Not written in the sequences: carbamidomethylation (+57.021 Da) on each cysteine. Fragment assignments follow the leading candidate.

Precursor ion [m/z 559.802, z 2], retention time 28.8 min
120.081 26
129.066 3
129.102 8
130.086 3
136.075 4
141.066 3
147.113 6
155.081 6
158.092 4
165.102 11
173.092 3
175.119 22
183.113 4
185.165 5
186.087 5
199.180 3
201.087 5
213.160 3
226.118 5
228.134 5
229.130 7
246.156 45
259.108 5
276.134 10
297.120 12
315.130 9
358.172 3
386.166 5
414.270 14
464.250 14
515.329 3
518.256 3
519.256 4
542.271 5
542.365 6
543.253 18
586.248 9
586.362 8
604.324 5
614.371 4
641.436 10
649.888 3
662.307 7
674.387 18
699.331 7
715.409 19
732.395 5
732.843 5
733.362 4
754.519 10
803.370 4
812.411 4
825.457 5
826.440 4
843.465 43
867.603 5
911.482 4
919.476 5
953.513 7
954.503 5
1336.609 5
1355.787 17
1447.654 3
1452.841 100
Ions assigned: 843.465 is y7 | 120.081 is immonium F | 175.119 is y1 | 715.409 is y6 | 276.134 is b2 | 586.362 is y5 | 953.513 is y8-H2O | 954.503 is y8-NH3 | 259.108 is b2-NH3 | 386.166 is internal-QQE | 825.457 is y7-H2O | 826.440 is y7-NH3 | 158.092 is y1-NH3 | 515.329 is y4
Sequences that fit: {"FQQEALNLR": "99%"}
Mods: none
Molecular formula: C49H79N15O15
Explained intensity: 27%
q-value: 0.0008
Order not shown by the fragments: F1-Q2, L6-L8

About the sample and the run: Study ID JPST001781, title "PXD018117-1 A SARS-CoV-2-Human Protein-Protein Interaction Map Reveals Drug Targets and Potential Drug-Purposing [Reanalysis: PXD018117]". The peptides result from digestion with trypsin. Recorded on Q Exactive Plus.